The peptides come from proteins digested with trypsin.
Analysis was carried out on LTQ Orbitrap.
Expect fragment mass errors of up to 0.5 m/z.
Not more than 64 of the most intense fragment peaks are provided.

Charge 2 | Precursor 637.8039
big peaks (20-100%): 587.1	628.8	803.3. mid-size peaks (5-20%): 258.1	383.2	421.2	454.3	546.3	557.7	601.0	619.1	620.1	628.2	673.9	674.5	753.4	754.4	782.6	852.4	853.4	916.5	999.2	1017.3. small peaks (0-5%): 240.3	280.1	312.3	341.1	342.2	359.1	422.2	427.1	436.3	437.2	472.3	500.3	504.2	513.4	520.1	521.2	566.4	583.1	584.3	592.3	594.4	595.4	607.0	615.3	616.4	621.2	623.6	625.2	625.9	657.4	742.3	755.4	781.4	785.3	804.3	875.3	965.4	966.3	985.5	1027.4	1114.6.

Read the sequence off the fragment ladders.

The precursor's neutral mass is 1273.593 Da, given m/z 637.8039 and charge 2+.

y ions read from the C-terminal end; the starting point is water plus a proton (19.018):
y2 312.3: +293.3 = a gap that fits H + R (order open)
y3 383.2: +70.9 = A
y4 546.3: +163.1 = Y
y5 674.5: +128.2 = K/Q
y6 803.3: +128.8 = E
y7 916.5: +113.2 = L/I
y8 1017.3: +100.8 = T
y9 1114.6: +97.3 = P
From the last y ion to the whole peptide (MH+): 160.0 = C(+57.02)

b ladder, starting at 1.007 for a proton, read from the N-terminus:
b2 258.1: +257.1 = a gap that fits A + W, or C(+57.02) + P, or E + K/Q, or R + T (order open)
b3 359.1: +101.0 = T
b4 472.3: +113.2 = L/I
b5 601.0: +128.7 = E

Reading, N- to C-terminus: C(+57.02)PTLE(K/Q)YA{293.3} (unresolved stretches are given as masses). Any L could be I.

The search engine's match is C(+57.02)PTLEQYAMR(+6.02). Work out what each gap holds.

- MR(+6.02): calculated 293.162, observed 293.3
Its calculated mass is 1273.589 Da, and the precursor gives 1273.593.

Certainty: confident
Peak assignments: prec-H2O^2 at 628.8, y6 at 803.3, y8 at 1017.3, y4 at 546.3, y7 at 916.5, y5 at 674.5, y9^2 at 557.7, b5 at 601.0, y3 at 383.2, b2 at 258.1, b4-H2O at 454.3, y2 at 312.3, b3 at 359.1, b3-H2O at 341.1, b4 at 472.3, y6 iso1 at 804.3, y6-H2O at 785.3, y9 at 1114.6, b7-NH3 at 875.3